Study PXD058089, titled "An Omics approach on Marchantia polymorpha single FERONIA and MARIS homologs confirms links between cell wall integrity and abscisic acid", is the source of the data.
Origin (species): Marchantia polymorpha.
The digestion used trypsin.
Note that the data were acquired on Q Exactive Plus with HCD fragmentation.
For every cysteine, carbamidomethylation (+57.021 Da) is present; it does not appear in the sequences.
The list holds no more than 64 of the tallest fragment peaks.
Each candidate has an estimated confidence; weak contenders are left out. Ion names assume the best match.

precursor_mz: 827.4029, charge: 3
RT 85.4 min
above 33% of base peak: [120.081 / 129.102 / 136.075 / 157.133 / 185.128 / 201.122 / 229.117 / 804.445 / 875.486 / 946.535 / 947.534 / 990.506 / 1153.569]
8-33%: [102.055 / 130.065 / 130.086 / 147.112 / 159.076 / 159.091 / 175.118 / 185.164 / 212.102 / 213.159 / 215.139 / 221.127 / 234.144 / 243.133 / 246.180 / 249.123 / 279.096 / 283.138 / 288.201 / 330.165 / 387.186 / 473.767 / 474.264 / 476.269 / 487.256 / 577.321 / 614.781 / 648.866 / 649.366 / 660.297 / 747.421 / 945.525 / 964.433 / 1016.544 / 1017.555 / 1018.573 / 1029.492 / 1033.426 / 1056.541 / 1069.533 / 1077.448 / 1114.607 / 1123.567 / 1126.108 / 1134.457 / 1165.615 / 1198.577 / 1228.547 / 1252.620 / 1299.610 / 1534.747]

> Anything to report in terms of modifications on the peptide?
No modifications to list.

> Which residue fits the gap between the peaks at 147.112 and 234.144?
The gap is 87.032, which matches serine (S), residue mass 87.032.

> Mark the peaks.
147.11: y(1), 234.14: y(2), 476.27: y(4), 577.32: y(5), 747.42: y(7), 804.45: y(8), 875.49: y(9), 990.51: y(10), 1153.57: y(11), 185.13: b(2), 1228.55: b(12), 129.10: y(1)-H2O, 130.09: y(1)-NH3, 157.13: a(2), 283.14: internal PNA, 330.17: internal LES, 660.30: internal PNAVYD, 102.06: E immonium, 136.08: Y immonium, 159.09: W immonium

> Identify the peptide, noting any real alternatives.
1) ALESASNSWPNAVYDAGGITELSK - high, 99%

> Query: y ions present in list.
y1, y2, y4, y5, y7, y8, y9, y10 and y11.